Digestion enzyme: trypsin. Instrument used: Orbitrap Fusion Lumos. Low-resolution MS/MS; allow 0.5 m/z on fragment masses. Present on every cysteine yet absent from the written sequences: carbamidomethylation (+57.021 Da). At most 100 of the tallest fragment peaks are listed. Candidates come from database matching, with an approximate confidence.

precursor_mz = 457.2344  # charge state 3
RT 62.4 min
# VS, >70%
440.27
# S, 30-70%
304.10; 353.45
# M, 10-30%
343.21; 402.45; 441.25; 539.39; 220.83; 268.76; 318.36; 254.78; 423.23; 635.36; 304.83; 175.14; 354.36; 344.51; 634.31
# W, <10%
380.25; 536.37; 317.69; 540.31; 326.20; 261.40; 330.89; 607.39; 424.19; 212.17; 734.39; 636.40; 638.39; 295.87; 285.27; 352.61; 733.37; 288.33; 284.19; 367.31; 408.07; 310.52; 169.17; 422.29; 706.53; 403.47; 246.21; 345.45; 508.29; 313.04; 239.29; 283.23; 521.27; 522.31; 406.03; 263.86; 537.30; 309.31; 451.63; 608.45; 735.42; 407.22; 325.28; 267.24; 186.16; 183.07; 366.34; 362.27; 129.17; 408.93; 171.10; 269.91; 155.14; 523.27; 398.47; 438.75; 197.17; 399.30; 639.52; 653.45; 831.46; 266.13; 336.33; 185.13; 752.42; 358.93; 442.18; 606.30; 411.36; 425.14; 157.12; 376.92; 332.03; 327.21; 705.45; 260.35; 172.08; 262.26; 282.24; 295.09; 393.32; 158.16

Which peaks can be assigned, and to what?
{"y1": 175.14, "y2": 246.21, "y3": 343.21, "y4": 440.27, "y4^2+": 220.83, "y5": 539.39, "y6": 638.39, "b2": 285.27, "b6": 831.46, "y4-NH3": 423.23, "b4-H3PO4": 521.27, "b5-H3PO4": 634.31, "b5-H3PO4^2+": 317.69, "b6-H3PO4": 733.37, "y4 isotope": 441.25, "y5 isotope": 540.31, "y6 isotope": 639.52}

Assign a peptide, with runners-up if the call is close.
RKS[Phospho]S[Phospho]LVVPPAR - 0.99

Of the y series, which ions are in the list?
y1, y2, y3, y4, y5 and y6.

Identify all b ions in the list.
b2 and b6.

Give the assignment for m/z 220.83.
m/z 220.83 is labelled y4^2+, which refers to the last 4 residues (PPAR), charge 2+.

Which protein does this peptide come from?
Dual specificity protein kinase YAK1 (YAK1, P14680), residues 125 to 135.